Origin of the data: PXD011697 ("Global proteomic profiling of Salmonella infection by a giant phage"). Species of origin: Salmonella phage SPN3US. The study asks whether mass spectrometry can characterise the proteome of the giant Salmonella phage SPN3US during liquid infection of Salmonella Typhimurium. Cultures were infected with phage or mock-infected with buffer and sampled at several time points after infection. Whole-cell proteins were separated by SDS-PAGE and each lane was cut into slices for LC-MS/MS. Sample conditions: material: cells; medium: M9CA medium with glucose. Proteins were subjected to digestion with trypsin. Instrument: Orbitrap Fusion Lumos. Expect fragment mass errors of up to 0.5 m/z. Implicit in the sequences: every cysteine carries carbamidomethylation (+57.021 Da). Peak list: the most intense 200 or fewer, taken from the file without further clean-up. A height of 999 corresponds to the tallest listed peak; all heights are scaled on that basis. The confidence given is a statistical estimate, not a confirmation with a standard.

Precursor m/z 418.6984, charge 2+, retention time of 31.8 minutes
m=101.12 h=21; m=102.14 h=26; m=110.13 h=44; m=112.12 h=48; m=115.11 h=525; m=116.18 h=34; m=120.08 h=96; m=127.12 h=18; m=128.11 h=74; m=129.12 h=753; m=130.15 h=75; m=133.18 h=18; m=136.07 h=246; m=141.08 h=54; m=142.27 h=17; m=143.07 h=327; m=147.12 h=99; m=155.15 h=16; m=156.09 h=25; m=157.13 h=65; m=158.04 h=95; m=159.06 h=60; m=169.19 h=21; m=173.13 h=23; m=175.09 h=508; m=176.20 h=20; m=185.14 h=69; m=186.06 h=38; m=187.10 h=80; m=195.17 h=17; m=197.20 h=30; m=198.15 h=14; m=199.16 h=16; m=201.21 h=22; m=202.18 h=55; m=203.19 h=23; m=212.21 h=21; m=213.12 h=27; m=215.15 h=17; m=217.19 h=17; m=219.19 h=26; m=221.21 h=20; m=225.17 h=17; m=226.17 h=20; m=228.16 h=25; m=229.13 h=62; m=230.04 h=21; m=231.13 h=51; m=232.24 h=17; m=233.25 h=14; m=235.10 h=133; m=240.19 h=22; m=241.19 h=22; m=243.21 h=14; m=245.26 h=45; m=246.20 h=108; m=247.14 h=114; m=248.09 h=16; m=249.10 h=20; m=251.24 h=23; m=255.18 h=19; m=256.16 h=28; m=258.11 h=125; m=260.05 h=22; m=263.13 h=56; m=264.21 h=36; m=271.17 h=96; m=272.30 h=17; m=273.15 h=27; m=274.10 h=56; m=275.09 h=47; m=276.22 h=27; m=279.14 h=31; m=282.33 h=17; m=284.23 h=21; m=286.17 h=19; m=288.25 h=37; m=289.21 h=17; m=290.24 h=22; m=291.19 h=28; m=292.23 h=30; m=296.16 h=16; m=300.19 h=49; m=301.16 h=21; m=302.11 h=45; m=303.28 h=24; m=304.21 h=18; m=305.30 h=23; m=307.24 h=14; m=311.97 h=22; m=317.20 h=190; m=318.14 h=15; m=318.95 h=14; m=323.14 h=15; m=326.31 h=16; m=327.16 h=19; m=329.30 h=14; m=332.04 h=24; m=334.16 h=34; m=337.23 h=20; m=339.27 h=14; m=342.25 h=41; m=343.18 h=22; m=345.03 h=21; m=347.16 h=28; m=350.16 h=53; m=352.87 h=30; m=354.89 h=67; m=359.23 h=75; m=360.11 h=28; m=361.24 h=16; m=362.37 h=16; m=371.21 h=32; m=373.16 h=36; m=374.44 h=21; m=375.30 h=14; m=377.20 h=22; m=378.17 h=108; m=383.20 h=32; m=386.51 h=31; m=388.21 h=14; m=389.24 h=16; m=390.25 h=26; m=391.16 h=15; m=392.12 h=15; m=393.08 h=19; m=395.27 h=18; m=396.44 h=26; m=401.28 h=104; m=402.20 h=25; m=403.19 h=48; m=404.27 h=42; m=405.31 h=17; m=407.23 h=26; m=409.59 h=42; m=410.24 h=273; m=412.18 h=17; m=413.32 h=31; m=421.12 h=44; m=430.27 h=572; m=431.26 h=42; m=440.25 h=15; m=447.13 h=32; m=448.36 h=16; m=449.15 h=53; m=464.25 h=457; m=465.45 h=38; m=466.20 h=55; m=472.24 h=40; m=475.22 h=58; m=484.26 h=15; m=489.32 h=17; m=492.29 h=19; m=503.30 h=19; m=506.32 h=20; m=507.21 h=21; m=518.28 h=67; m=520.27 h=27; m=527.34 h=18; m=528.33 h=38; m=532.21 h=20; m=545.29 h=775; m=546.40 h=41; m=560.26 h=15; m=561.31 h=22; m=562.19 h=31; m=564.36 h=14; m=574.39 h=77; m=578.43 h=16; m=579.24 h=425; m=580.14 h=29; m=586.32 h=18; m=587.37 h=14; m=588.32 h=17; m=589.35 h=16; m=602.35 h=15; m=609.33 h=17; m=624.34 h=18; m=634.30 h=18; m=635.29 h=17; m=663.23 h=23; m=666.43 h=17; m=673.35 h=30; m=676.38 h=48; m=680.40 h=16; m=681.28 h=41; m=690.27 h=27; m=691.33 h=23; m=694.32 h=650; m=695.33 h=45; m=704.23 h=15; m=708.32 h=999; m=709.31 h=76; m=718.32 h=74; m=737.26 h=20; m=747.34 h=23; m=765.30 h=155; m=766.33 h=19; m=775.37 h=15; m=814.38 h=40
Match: AADDFAAR
Est. probability: 0.99
Alternative assignments: none found
Modified residues: none
Formula: C35H53N11O13
Theoretical neutral mass: 835.3824 Da
Mass error: -0.2 ppm
From protein: Putative virion structural protein 1 (SPN3US_0045, G5DED8)
Protein's organism: Salmonella phage
Measured neutral mass: 835.382 Da
Annotated peaks:
115.11,a2
120.08,imm. F
143.07,b2
158.04,y1-17
175.09,y1
246.20,y2
258.11,b3
317.20,y3
373.16,b4
464.25,y4
465.45,y4 13C
520.27,b5
561.31,y5-18
579.24,y5
580.14,y5 13C
694.32,y6
695.33,y6 13C
747.34,y7-18
765.30,y7
766.33,y7 13C